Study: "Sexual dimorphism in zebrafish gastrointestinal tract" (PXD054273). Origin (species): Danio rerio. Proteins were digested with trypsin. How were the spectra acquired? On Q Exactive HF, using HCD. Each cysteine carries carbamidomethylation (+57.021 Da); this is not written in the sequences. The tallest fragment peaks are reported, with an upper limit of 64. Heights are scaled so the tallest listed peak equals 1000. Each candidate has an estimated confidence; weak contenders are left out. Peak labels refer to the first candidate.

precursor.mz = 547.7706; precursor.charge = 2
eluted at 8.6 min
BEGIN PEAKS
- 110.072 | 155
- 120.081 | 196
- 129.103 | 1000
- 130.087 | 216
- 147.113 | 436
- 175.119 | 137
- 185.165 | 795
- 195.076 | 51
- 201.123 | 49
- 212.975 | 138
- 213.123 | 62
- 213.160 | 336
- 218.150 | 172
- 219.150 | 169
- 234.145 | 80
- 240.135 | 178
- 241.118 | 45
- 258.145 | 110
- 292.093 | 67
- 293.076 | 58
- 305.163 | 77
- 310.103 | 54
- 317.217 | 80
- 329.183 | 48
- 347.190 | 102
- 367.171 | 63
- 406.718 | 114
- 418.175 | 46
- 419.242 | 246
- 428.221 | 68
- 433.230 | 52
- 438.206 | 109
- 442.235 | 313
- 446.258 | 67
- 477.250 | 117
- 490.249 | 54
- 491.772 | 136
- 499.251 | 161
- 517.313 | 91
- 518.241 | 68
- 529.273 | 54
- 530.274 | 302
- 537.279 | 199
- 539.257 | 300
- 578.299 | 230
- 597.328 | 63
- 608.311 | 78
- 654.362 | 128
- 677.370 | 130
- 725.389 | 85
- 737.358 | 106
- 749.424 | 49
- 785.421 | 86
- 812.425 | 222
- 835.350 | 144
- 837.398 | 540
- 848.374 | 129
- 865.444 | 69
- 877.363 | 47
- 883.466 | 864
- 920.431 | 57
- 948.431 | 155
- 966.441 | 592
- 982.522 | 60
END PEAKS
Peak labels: 129.103 y1-H2O | 130.087 y1-NH3 | 147.113 y1 | 240.135 b2-H2O | 241.118 b2-NH3 | 258.145 b2 | 317.217 y3 | 418.175 b3 | 477.250 y4 | 539.257 p-NH3(2+) | 578.299 y5 | 677.370 y6 | 835.350 b7 | 837.398 y7 | 920.431 a8 | 948.431 b8 | 966.441 y8
ID: KECVTCGLK
ID confidence: very strong
Modified residues: only the fixed ones; Calculated mass: 1093.5260 Da; Error: +0.6 ppm; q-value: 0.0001; Protein: Tetraspanin-31 (tspan31, Q7ZUB3); Location: 157-165
Probably mixed in: LVASAHAVAEK [z=2] - 213.160 b2 | 347.190 y3 | 654.362 y6 | 812.425 y8 | 883.466 y9